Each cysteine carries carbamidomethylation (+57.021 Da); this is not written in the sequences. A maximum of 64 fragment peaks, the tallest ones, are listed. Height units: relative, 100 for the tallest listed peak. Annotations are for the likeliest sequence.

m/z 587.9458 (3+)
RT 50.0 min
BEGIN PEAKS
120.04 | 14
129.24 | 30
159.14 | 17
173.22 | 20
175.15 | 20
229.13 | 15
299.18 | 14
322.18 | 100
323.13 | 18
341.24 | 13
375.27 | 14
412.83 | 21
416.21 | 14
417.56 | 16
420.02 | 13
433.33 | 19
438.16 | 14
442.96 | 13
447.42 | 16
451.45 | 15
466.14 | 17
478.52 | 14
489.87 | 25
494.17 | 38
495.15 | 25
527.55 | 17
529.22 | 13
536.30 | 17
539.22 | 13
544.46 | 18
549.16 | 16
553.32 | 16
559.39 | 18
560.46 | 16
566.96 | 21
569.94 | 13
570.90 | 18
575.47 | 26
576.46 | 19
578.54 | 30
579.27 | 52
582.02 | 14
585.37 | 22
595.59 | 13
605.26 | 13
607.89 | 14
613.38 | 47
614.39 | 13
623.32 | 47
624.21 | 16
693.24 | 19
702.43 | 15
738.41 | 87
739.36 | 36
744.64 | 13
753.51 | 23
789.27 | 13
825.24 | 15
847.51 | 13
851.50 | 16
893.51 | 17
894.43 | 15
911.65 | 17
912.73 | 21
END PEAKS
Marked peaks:
mz,ion
175.15,y1
322.18,y2
494.17,y4
623.32,y5
738.41,y6
851.50,y7
575.47,y11++
613.38,b5
412.83,b8++
605.26,y5-H2O
447.42,b9-H2O++
585.37,a5
582.02,parent-H2O+++
120.04,imm(F)
614.39,b5 M+1
624.21,y5 M+1
739.36,y6 M+1
Sequence: LSHQFPGGSIDEGDFR
Conf.: firm
Next best: n/a
PTMs: none
Elemental formula: C77H112N22O26
Error: +2.1 ppm
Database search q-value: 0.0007
Source protein: C4-dicarboxylate ABC transporter (dctP, A0A1S1P477)
Species: Methylorubrum extorquens
Neutral mass: 1760.816 Da

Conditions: This sample is of Methylorubrum extorquens PA1 origin. The sample: strain: PA1; material: bacterial cells; setting: in planta (Arabidopsis thaliana phyllosphere). Proteins were proteolysed with trypsin. The instrument in this experiment was Orbitrap Fusion; ions were fragmented by HCD. Fragment m/z values are accurate only to about 0.5.